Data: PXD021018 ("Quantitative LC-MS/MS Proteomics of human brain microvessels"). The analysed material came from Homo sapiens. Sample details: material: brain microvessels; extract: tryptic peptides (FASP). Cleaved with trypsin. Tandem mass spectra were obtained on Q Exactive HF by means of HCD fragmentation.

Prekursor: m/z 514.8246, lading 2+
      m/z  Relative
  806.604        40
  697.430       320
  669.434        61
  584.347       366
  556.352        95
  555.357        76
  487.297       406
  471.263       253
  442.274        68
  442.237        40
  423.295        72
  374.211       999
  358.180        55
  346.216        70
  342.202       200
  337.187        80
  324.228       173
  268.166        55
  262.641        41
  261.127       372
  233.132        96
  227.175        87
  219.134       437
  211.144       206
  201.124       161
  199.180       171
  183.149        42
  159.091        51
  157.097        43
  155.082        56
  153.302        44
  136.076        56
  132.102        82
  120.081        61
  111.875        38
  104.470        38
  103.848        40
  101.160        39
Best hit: M[+15.9949]LILPLIIS (near certain, 99%)
Elemental formula: C49H89N9O12S; Theoretical neutral mass: 1027.6351 Da; Mass error: -0.5 ppm; Matched intensity: 74%; Protein's organism: Homo sapiens; Precursor neutral mass: 1027.635 Da; Termini: one end was not made by the enzyme
Ion assignments:
mz,ion
183.15,internal LP-28
199.18,internal LI-28
201.12,y2-18
211.14,internal LP
219.13,y2
227.18,internal LI
233.13,a2
261.13,b2
324.23,internal ILP
346.22,a3
374.21,b3
423.30,b4-64
487.30,b4
556.35,a5
584.35,b5
669.43,a6
697.43,b6